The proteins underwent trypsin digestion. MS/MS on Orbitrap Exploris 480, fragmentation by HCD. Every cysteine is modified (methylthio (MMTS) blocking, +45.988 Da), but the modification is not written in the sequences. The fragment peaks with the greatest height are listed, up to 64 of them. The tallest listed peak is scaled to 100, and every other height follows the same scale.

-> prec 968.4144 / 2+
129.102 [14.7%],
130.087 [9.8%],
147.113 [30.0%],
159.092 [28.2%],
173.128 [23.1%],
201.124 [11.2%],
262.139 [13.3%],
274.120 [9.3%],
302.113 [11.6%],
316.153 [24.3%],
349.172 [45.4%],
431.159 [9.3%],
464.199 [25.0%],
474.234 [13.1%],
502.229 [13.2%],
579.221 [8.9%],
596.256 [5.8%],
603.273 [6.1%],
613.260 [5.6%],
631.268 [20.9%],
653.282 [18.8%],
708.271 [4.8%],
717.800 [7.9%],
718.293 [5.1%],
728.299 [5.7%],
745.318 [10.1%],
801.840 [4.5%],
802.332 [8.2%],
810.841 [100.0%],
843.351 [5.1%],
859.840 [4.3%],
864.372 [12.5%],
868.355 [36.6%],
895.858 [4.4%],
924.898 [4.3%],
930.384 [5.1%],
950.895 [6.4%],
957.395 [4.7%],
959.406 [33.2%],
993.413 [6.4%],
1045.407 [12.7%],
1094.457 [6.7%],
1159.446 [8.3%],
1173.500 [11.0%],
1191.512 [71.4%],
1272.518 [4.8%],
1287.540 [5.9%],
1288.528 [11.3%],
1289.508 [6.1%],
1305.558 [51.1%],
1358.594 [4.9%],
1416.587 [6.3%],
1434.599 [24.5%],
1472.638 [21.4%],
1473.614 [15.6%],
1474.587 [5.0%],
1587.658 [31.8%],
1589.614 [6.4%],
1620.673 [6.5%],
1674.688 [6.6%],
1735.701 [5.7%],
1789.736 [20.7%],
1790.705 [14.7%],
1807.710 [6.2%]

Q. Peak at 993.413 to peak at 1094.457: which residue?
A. Gap of 101.044 observed, consistent with residue mass 101.048 for threonine (T).

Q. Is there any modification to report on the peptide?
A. None to report.

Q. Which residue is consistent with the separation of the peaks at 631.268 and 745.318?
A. The spacing of 114.050 matches asparagine (N), whose residue mass is 114.043.

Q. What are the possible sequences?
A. SLDWENPTEREDDSDK
Chance of being right: 99%

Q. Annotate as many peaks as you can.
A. 810.841 -> y13²⁺; 1191.512 -> y10; 1305.558 -> y11; 349.172 -> y3; 868.355 -> y14²⁺; 959.406 -> precursor-H2O²⁺; 1587.658 -> b13; 147.113 -> y1; 159.092 -> W immonium; 464.199 -> y4; 1434.599 -> y12; 316.153 -> b3; 173.128 -> a2; 1472.638 -> b12; 631.268 -> b5; 1789.736 -> b15; 653.282 -> y11²⁺; 129.102 -> y1-H2O; 262.139 -> y2; 502.229 -> b4; 474.234 -> a4; 864.372 -> y7; 302.113 -> internal DW; 1288.528 -> y11-NH3; 201.124 -> b2; 1173.500 -> y10-H2O; 745.318 -> b6; 130.087 -> y1-NH3; 274.120 -> internal DW-CO; 431.159 -> internal DWE; 579.221 -> y5; 802.332 -> y13-NH3²⁺; 717.800 -> y12²⁺; 1094.457 -> y9; 1674.688 -> b14; 1620.673 -> y13; 993.413 -> y8; 1416.587 -> y12-H2O; 603.273 -> a5; 1287.540 -> y11-H2O; 596.256 -> y10²⁺; 1735.701 -> y14; 728.299 -> b6-NH3; 613.260 -> b5-H2O; 708.271 -> y6; 801.840 -> y13-H2O²⁺; 859.840 -> y14-NH3²⁺; 924.898 -> y15²⁺